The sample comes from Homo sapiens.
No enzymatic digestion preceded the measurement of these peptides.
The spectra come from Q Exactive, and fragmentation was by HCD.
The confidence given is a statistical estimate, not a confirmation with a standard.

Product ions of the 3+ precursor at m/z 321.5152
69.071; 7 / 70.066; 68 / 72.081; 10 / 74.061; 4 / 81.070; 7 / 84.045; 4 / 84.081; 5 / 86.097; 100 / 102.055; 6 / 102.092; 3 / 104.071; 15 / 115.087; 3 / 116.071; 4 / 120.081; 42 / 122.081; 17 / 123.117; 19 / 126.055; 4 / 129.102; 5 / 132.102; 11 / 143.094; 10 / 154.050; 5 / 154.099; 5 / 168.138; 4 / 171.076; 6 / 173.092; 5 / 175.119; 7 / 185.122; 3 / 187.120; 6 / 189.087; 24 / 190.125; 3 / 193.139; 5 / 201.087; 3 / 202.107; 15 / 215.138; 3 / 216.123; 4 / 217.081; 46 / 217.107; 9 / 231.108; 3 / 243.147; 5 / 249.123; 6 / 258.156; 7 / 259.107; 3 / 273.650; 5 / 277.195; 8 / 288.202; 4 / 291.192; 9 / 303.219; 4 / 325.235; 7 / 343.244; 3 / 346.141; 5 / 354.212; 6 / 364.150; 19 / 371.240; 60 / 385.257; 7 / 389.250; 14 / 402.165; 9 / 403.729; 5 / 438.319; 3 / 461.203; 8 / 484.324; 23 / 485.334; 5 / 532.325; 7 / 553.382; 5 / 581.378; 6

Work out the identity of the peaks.
132.10 → y1
389.25 → y3
217.08 → b2
364.15 → b3
461.20 → b4
215.14 → y2-H2O
371.24 → y3-H2O
484.32 → y4-H2O
581.38 → y5-H2O
291.19 → y5-H2O^2+
346.14 → b3-H2O
189.09 → a2
258.16 → int(RT)
70.07 → immonium P
74.06 → immonium T
84.05 → immonium E-H2O
86.10 → immonium L/I
102.06 → immonium E
120.08 → immonium F

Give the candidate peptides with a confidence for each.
{"SEFPIRTL": "98%"}